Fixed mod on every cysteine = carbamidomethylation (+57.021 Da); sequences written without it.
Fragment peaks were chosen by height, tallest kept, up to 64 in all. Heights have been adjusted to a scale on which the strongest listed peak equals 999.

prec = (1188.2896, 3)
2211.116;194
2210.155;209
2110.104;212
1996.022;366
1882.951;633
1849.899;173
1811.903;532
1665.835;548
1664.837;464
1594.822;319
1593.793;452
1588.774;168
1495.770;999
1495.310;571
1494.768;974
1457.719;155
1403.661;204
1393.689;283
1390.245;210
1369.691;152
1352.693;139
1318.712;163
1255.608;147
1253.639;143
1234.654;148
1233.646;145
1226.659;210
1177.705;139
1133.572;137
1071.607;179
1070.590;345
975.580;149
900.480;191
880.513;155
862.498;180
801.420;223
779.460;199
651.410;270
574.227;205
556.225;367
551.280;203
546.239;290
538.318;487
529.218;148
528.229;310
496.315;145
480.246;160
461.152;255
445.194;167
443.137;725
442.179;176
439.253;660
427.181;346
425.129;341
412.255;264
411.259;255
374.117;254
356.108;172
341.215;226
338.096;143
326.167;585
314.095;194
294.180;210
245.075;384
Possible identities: {"EDESLPIDIVLQ[Deamidated]TLLAFAVTCYGIVHIAGEFK": "80%", "EDESLPIDIVLQTLLAFAVTCYGIVHIAGEFK at M+1": "15%"}
A deamidated peptide is hard to tell from a heavier isotope of the unmodified one.
From protein: ER membrane protein complex subunit 5 (Mmgt1, Q8K273) | Location: 37-68 | Measured neutral mass: 3561.847 Da
Fragment ions (top candidate): {"294.180": "y2", "480.246": "y4", "551.280": "y5", "801.420": "y7", "900.480": "y8", "1070.590": "y10", "1233.646": "y11", "1393.689": "y12", "1593.793": "y14", "1664.837": "y15", "1811.903": "y16", "1882.951": "y17", "1996.022": "y18", "2210.155": "y20", "1226.659": "y22++", "1390.245": "y25++", "1495.310": "y27++", "245.075": "b2", "374.117": "b3", "461.152": "b4", "574.227": "b5", "356.108": "b3-H2O", "443.137": "b4-H2O", "556.225": "b5-H2O", "546.239": "a5", "326.167": "internal PID", "411.259": "internal SLPI", "439.253": "internal LPID", "445.194": "internal DESL", "538.318": "internal PIDIV", "1234.654": "y11 iso1", "1665.835": "y15 iso1"}

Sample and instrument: Species: Mus musculus. Recorded for this sample: strain: Neuro2a; material: cells; genotype: Pdzd8-V5-TurboID knock-in; treatment: biotin; dose: 50 µM; time: 30 min; medium: DMEM complete; extract: streptavidin-enriched biotinylated peptides. Protease for the digest: trypsin. For these measurements the instrument was Q Exactive.